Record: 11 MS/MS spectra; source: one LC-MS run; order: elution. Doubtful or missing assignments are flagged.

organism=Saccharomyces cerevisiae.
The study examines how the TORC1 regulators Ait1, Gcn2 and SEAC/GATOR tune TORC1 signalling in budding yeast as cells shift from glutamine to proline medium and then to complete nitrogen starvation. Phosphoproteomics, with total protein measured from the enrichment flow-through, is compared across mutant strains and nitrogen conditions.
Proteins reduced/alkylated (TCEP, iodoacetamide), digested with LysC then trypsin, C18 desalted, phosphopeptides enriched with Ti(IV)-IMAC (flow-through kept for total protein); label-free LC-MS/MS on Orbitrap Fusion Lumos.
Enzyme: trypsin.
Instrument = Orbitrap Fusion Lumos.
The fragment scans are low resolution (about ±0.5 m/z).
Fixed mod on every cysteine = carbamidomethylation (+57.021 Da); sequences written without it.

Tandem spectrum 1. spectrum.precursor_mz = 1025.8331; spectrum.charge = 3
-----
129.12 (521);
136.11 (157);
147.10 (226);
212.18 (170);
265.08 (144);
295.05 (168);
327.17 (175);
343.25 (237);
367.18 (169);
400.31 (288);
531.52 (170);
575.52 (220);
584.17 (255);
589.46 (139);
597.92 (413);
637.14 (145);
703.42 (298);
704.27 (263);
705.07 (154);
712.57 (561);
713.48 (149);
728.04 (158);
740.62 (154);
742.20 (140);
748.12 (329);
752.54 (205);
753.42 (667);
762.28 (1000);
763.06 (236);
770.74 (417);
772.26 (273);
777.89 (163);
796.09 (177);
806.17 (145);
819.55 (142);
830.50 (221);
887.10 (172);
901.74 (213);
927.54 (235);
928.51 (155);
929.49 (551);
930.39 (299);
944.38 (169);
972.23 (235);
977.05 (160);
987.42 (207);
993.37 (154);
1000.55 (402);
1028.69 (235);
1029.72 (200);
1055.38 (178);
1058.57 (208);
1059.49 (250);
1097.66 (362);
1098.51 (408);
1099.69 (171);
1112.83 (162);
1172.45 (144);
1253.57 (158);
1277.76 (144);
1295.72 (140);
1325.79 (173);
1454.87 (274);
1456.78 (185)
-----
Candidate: RNTTQTQVVS(ph)PTKVPNANNGDENEGPVK with an M+1 precursor (0.85); RNTTQTQVVSPT(ph)KVPNANNGDENEGPVK with an M+1 precursor (0.10)
Molecular formula: C123H205N40O50P | Organism: Saccharomyces cerevisiae
Fragment matches, assuming the first:
147.10  y1 +K
343.25  y3 +PV
400.31  y4 +G
772.26  y7 +ENE
944.38  y9 +GD
1058.57  y10 +N
1172.45  y11 +N
728.04  y14^2 +PNA
136.11  b2^2 +RN
830.50  b7
929.49  b8 +V
1028.69  b9 +V
977.05  b27^3
1097.66  b10-98
597.92  b11-98^2
1295.72  b12-98
712.57  b13-98^2
762.28  b14-98^2
129.12  a1 or y1-18
930.39  b8+i

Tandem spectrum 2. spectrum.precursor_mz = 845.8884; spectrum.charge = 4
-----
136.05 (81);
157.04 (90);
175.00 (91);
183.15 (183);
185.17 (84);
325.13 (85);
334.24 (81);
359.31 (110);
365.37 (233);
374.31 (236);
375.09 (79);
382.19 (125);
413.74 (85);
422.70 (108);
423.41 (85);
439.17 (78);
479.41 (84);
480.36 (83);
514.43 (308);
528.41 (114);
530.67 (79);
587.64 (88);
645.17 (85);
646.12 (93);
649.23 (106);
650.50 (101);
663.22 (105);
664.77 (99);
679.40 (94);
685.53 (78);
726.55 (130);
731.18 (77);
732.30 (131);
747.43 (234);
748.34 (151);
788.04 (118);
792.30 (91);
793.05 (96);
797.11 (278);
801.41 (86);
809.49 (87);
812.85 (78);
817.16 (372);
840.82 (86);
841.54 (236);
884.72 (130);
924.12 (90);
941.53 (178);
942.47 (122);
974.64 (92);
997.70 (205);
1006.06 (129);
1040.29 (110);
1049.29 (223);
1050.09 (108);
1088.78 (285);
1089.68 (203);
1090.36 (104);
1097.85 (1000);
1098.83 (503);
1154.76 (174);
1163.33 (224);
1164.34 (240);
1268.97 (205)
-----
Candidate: RRS(ph)PST(ph)PIMPSQNSNNSSSTSAIRPNNYR with an M+1 precursor (0.65); RRS(ph)PS(ph)TPIMPSQNSNNSSSTSAIRPNNYR with an M+1 precursor (0.25)
Organism: Saccharomyces cerevisiae
Fragment matches, assuming the first:
175.00  y1 +R
663.22  y5
840.82  y15^2
884.72  y16^2 +S
941.53  y17^2 +N
1049.29  y19^2 +SQ
1097.85  y20^2 +P
732.30  y20^3
1163.33  y21^2 +M
528.41  b8^2
817.16  b22^3
382.19  b3-98
747.43  b6-98
374.31  b6-98^2
422.70  b7-98^2
157.04  y1-18 or b2^2
479.41  b8-98^2 or b4-98
801.41  b14-98^2 or y6-18
136.05  immonium Y

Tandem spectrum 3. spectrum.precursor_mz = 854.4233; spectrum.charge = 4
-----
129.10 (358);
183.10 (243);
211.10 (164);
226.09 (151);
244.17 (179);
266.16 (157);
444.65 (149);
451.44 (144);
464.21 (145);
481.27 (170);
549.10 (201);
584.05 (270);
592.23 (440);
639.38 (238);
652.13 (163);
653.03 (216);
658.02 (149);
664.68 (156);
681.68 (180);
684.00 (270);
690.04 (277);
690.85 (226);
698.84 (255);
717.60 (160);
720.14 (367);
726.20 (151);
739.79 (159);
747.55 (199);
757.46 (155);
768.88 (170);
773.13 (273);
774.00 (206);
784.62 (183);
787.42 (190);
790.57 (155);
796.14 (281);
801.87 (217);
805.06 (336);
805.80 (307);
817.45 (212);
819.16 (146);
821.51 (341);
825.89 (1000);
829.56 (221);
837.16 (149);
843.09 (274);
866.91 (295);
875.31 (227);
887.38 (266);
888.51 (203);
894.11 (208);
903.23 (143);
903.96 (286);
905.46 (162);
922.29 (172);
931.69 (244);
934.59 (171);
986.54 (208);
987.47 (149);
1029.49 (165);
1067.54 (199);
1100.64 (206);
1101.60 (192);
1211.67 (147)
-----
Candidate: QQSHQPQVLHHQTSLKPIQNVDEGCIS(ph)PK with an M+1 precursor (0.75); QQSHQPQVLHHQTS(ph)LKPIQNVDEGCISPK with an M+1 precursor (0.10); QQSHQPQVLHHQTSLKPIQN(deam)VDEGCIS(ph)PK (0.05); QQSHQPQVLHHQT(ph)SLKPIQNVDEGCISPK with an M+1 precursor (0.05)
Organism: Saccharomyces cerevisiae
Fragment matches, assuming the first:
244.17  y2 +PK
768.88  y13^2
698.84  y18^3
481.27  b4
819.16  b14^2
875.31  b15^2 +L
129.10  y1-18
226.09  y2-18
887.38  y8-98
986.54  y9-98
934.59  y17-98^2
464.21  b4-17
817.45  b7-17
1029.49  b9-17
592.23  b10^2 or b5-17
720.14  y13-98^2 or y12^2
987.47  y9-98+i

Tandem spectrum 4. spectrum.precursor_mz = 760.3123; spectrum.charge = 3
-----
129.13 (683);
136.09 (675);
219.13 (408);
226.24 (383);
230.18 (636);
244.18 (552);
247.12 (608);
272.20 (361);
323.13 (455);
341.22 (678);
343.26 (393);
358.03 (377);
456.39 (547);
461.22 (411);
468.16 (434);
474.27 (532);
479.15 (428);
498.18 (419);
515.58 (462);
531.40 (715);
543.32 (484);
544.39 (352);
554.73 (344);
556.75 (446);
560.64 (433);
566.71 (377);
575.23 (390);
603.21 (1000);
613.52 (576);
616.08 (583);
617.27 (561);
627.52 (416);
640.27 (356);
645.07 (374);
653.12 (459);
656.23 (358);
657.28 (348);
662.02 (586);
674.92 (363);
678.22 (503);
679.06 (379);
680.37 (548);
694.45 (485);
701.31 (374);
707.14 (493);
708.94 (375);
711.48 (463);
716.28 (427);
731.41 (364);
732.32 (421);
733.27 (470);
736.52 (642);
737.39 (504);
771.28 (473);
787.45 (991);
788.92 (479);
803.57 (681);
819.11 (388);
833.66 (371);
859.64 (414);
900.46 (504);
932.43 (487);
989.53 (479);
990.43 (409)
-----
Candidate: MDTQMTLS(ph)GDEGEAEEGGGRK with an M+1 precursor (0.90); MDTQMT(ph)LSGDEGEAEEGGGRK with an M+1 precursor (0.05)
Molecular formula: C85H141N26O41PS2 | Organism: Saccharomyces cerevisiae
Fragment matches, assuming the first:
474.27  y5
603.21  y6 +E
732.32  y7 +E
932.43  y9 +EA
989.53  y10 +G
247.12  b2 +MD
129.13  y1-18
219.13  a2

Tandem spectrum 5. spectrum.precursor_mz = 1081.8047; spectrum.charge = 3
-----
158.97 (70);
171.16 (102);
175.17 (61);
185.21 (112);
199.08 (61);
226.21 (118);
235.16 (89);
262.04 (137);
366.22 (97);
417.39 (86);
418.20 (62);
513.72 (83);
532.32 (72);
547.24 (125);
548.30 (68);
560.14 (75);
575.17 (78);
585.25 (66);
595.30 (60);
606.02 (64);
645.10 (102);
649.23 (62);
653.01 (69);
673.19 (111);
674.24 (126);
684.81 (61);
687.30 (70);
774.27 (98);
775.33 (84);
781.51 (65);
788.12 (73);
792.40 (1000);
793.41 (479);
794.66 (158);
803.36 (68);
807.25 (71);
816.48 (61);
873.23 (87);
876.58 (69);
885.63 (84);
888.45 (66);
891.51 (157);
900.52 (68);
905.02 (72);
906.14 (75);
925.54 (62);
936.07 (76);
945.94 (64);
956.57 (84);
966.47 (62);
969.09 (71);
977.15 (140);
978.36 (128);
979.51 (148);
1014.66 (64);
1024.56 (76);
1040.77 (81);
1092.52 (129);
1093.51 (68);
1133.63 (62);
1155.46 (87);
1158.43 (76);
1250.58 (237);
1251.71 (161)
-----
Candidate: TGS(ph)PHLPQGTMDAEQTNM(ox)GTNSVPTSSASSR with an M+1 precursor (0.85); T(ph)GSPHLPQGTMDAEQTNM(ox)GTNSVPTSSASSR with an M+1 precursor (0.05)
Molecular formula: C125H205N40O55PS2 | Organism: Saccharomyces cerevisiae
Fragment matches, assuming the first:
262.04  y2 +SR
792.40  y8
891.51  y9 +V
1092.52  y11 +NS
1250.58  y13 +GT
158.97  b2 +TG
560.14  b5 +S(ph)PH
673.19  b6 +L
687.30  b13^2
774.27  y8-18
575.17  b6-98
793.41  y8+i
1093.51  y11+i
1251.71  y13+i

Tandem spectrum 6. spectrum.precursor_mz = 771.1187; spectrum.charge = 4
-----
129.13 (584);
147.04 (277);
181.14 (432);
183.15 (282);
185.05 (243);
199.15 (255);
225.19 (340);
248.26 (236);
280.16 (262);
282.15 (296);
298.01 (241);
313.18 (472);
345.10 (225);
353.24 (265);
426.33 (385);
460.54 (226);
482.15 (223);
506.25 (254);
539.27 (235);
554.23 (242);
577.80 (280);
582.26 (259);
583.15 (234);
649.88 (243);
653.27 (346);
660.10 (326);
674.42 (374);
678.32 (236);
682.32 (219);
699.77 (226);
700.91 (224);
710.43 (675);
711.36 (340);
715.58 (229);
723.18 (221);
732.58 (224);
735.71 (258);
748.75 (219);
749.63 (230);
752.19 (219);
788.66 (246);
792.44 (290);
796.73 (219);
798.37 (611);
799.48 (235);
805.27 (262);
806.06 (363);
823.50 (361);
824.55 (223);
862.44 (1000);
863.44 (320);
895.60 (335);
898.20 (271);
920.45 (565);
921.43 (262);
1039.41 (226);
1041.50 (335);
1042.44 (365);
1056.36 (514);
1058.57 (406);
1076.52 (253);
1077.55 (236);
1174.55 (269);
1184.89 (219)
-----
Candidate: HSQEQNSSSAKPSQIPTVSS(ph)PLGFEETK with an M+1 precursor (0.65); HSQEQNSSSAKPSQIPTVS(ph)SPLGFEETK with an M+1 precursor (0.25); HSQEQNSSSAKPSQIPT(ph)VSSPLGFEETK with an M+1 precursor (0.05)
Organism: Saccharomyces cerevisiae
Fragment matches, assuming the first:
147.04  y1 +K
248.26  y2 +T
506.25  y4 +EE
653.27  y5 +F
710.43  y6 +G
823.50  y7 +L
920.45  y8 +P
1174.55  y10 +SS(ph)
699.77  y19^3
225.19  b2 +HS
353.24  b3 +Q
482.15  b4 +E
898.20  b8
1056.36  b10 +SA
748.75  b14^2
129.13  y1-18
1076.52  y10-98
895.60  b17-18^2
582.26  a5
805.27  b15^2 or y7-18
711.36  y6+i
824.55  y7+i
921.43  y8+i

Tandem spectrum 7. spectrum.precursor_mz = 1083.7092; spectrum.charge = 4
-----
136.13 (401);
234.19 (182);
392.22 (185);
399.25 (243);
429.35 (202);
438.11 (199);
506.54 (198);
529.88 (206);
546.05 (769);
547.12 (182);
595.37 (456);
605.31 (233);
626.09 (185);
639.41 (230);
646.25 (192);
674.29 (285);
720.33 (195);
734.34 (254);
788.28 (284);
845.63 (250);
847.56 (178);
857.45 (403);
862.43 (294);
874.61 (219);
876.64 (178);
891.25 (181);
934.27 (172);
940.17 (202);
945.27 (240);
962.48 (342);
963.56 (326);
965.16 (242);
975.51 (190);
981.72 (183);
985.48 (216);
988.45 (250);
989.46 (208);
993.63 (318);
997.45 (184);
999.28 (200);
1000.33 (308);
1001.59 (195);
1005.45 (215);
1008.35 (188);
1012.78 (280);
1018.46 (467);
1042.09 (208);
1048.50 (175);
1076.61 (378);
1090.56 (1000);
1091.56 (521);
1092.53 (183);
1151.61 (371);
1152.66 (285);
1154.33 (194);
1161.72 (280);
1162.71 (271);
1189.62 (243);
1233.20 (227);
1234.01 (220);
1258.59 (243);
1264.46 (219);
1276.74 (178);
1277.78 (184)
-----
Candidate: RNGAFQNSSNLSYNNTGIS(ph)DDENDEEDIYMHDVNSASK with an M+1 precursor (0.40); RNGAFQNSSNLSY(ph)NNTGISDDENDEEDIYMHDVNSASK with an M+1 precursor (0.25); RNGAFQNSSNLSYNNT(ph)GISDDENDEEDIYMHDVNSASK with an M+1 precursor (0.20); RNGAFQNSSNLS(ph)YNNTGISDDENDEEDIYMHDVNSASK with an M+1 precursor (0.10)
Organism: Saccharomyces cerevisiae
Fragment matches, assuming the first:
234.19  y2 +SK
392.22  y4 +SA
605.31  y6 +VN
720.33  y7 +D
857.45  y8 +H
988.45  y9 +M
1151.61  y10 +Y
1264.46  y11 +I
399.25  b4
674.29  b6 +FQ
788.28  b7 +N
962.48  b9 +SS
1076.61  b10 +N
1189.62  b11 +L
595.37  b11^2
1276.74  b12 +S
1258.59  b12-18
429.35  y8^2 or b8-18^2
1048.50  a10 or y27^3
1233.20  b22^2 or y22-98^2
136.13  immonium Y
1152.66  y10+i

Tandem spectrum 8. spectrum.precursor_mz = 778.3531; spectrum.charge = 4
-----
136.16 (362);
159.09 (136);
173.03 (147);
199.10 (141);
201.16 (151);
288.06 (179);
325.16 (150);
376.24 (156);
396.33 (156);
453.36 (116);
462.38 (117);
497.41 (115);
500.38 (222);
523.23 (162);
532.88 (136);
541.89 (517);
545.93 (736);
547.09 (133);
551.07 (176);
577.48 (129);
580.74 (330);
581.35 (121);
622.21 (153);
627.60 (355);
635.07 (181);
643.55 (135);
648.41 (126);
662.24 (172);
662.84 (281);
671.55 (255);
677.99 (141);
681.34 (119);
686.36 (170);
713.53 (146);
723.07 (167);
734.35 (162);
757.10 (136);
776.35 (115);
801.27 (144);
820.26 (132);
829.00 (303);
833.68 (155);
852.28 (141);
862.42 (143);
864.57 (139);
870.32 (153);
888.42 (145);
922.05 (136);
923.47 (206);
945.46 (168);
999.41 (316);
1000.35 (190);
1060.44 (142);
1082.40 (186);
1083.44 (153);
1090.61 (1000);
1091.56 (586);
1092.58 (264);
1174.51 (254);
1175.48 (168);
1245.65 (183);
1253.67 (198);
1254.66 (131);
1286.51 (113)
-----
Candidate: RRSDNT(ph)LPASYPLNAEAGGN(deam)GSDYFSNR (0.85)
Molecular formula: C127H193N40O50P | Organism: Saccharomyces cerevisiae
Fragment matches:
376.24  y3 +SNR
523.23  y4 +F
686.36  y5 +Y
801.27  y6 +D
888.42  y7 +S
945.46  y8 +G
1060.44  y9 +N(deam)
1174.51  y11 +GG
923.47  b7
671.55  b11^2
833.68  b14^2 +PLN
820.26  b15-98^2
1245.65  y12 or b24-98^2
136.16  immonium Y
1175.48  y11+i

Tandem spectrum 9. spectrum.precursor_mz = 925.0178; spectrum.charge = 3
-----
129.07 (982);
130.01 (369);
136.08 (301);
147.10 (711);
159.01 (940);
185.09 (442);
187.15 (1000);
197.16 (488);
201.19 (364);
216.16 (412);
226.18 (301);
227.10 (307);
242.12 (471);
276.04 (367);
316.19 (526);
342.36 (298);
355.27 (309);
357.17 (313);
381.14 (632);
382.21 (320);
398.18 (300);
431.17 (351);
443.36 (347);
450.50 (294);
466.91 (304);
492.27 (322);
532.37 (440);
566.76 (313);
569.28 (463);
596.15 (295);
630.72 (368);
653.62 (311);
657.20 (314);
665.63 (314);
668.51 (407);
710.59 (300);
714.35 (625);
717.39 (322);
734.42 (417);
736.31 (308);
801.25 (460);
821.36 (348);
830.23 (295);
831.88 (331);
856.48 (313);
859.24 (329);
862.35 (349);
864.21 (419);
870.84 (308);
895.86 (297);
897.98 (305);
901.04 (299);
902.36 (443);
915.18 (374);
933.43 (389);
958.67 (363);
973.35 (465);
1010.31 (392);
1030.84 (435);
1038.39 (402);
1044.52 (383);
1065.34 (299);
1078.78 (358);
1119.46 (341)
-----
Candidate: DAEDETS(ph)S(ph)DGSKSDGSAATSGFEFSK with an M+1 precursor (0.30); DAEDET(ph)S(ph)SDGSKSDGSAATSGFEFSK with an M+1 precursor (0.25); DAEDET(ph)SS(ph)DGSKSDGSAATSGFEFSK with an M+1 precursor (0.20)
Fragment matches, assuming the first:
147.10  y1 +K
381.14  y3 +FS
657.20  y5 +FE
714.35  y6 +G
801.25  y7 +S
902.36  y8 +T
1044.52  y10 +AA
831.88  y17^2
187.15  b2 +DA
316.19  b3 +E
431.17  b4 +D
821.36  b15^2
129.07  y1-18
830.23  y24-98^3
159.01  a2
973.35  y9 or y19^2

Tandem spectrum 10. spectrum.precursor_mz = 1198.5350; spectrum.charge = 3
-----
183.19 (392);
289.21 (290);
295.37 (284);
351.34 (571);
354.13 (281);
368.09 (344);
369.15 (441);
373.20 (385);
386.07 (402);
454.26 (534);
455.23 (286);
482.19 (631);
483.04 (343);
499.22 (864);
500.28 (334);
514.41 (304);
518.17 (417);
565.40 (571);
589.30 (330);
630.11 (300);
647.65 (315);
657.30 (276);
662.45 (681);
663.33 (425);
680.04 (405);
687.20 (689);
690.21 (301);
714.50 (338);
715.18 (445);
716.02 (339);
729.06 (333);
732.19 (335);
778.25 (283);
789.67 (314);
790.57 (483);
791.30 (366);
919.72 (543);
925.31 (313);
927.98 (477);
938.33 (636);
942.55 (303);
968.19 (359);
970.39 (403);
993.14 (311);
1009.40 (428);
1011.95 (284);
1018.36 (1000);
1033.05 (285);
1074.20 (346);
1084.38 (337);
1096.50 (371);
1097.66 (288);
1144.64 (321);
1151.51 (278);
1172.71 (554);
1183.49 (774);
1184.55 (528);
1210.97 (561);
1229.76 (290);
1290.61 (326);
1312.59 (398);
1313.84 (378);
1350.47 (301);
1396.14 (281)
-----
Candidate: RNS(ph)NYPIEQDQFETSDYLESSAFEYPGGRL with an M+1 precursor (0.75); RNSNY(ph)PIEQDQFETSDYLESSAFEYPGGRL with an M+1 precursor (0.15)
Organism: Saccharomyces cerevisiae
Fragment matches, assuming the first:
499.22  y5
791.30  y7 +EY
938.33  y8 +F
1009.40  y9 +A
1096.50  y10 +S
1183.49  y11 +S
1312.59  y12 +E
657.30  y12^2
715.18  b5
925.31  b7 +PI
1084.38  b17^2 or y19^2
500.28  y5+i
1097.66  y10+i
1184.55  y11+i

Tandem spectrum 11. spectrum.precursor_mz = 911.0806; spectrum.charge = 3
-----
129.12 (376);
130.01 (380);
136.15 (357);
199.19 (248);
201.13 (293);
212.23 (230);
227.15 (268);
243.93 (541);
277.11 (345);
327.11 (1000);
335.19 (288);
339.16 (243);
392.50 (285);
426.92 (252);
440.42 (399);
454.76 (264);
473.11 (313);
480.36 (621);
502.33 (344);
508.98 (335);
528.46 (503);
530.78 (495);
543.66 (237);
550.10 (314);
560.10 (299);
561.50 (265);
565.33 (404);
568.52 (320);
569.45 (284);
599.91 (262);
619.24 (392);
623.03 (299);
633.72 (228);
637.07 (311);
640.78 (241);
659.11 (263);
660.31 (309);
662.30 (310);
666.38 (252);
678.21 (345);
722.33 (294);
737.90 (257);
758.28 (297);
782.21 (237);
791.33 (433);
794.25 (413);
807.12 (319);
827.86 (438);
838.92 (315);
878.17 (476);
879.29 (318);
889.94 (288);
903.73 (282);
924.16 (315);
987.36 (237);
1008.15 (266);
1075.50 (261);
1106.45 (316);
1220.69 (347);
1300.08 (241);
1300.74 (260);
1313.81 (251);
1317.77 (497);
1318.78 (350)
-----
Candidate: DQTDASS(ph)ASNNELPNDLSIITETSK with an M+1 precursor (0.35); DQTDAS(ph)SASNNELPNDLSIITETSK with an M+1 precursor (0.25); DQTDASSAS(ph)NNELPNDLSIITETSK with an M+1 precursor (0.25); DQT(ph)DASSASNNELPNDLSIITETSK with an M+1 precursor (0.10)
Organism: Saccharomyces cerevisiae
Fragment matches, assuming the first:
335.19  y3 +TSK
565.33  y5 +TE
678.21  y6 +I
791.33  y7 +I
1106.45  y10 +DLS
1220.69  y11 +N
1317.77  y12 +P
659.11  y12^2
243.93  b2 +DQ
1008.15  y19-98^2
758.28  b8-98
878.17  parent-98^3
1318.78  y12+i